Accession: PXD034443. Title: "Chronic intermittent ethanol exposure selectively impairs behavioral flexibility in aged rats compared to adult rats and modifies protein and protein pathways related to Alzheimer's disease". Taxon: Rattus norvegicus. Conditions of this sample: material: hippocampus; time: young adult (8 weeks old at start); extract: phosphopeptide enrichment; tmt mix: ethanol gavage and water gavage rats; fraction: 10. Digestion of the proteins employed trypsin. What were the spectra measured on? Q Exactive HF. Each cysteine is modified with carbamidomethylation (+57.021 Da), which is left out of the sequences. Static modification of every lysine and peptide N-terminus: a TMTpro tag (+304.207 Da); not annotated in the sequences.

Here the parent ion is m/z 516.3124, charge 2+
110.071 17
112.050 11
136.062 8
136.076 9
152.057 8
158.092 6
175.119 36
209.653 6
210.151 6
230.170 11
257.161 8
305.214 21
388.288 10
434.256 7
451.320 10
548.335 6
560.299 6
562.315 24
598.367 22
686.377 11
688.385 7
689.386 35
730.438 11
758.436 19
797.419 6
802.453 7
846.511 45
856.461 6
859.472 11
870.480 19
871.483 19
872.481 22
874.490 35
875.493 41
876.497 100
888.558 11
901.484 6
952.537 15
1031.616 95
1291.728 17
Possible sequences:
1. EAGPVVR 0.98
Modifications: only the fixed ones; Calculated mass: 1030.6096 Da; Matched intensity: 32%; Bonds covered: 4 of 6; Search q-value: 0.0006; Taxon: Rattus norvegicus; Order not fixed by the main ion series: A2-G3, P4-V5
Identified fragments: 158.092 [y1-17], 175.119 [y1], 257.161 [y2-17], 305.214 [whole tag], 434.256 [b1], 562.315 [b3], 598.367 [y6], 730.438 [a5], 758.436 [b5], 1031.616 [precursor]